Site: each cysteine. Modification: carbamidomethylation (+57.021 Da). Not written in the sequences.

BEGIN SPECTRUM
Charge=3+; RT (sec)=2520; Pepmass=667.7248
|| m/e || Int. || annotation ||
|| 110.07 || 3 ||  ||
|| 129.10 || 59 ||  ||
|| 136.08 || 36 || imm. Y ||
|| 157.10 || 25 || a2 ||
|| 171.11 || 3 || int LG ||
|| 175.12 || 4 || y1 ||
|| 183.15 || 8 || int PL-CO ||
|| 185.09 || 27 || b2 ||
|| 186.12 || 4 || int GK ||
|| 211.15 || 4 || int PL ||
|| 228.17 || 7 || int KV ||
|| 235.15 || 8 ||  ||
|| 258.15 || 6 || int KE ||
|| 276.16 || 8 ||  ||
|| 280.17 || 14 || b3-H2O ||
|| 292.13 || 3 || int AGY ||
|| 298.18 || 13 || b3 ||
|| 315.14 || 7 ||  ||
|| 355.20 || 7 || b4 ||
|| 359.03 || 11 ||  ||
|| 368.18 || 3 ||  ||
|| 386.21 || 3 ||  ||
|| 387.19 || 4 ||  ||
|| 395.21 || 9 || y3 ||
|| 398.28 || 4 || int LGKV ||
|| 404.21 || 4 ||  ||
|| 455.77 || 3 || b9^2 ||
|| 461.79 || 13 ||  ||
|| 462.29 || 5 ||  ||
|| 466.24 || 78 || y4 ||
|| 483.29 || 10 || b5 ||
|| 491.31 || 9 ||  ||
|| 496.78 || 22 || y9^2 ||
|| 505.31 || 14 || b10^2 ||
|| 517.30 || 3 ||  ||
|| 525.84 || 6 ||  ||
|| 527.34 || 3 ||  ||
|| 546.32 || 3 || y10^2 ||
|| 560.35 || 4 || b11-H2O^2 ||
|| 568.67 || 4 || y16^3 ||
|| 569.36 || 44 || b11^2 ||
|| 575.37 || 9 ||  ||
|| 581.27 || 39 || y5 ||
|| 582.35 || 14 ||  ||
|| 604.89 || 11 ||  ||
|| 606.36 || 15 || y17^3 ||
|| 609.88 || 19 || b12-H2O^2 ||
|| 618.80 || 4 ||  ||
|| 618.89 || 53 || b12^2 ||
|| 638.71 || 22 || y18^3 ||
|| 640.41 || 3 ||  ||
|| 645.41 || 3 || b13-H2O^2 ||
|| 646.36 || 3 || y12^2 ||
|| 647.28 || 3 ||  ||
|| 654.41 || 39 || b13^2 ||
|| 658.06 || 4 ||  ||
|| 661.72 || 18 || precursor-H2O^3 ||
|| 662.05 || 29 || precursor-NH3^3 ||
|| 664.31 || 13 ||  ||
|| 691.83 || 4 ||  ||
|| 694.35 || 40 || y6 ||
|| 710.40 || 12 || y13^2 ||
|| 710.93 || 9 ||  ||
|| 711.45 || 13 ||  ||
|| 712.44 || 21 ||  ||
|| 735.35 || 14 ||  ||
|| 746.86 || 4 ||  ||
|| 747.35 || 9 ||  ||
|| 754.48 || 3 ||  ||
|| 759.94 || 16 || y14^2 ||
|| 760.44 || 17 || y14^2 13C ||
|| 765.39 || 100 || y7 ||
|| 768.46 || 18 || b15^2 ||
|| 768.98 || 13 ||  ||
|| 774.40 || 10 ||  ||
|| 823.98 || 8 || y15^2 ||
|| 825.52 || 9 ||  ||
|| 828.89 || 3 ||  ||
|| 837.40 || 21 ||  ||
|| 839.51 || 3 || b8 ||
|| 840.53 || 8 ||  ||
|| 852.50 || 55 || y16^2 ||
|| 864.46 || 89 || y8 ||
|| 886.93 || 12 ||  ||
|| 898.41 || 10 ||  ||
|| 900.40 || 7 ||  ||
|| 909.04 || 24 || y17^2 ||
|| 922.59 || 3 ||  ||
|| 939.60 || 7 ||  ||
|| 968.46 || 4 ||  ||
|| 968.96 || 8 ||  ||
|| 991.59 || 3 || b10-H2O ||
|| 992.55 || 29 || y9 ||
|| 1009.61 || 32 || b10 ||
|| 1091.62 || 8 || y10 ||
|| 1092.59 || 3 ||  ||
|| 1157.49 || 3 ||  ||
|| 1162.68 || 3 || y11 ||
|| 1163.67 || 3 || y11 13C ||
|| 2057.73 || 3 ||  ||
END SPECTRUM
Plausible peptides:
1. SPLGKVKEAVKVAIDAGYR (0.99)
Modified residues: none; Molecular formula: C90H153N25O26; Mass error: +5.3 ppm; Intensity explained: 72%; Measured neutral mass: 2000.153 Da; Residues the ladder does not order: G17-Y18

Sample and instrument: Sample origin: Homo sapiens. Digestion of the proteins employed trypsin. Fragmentation = HCD.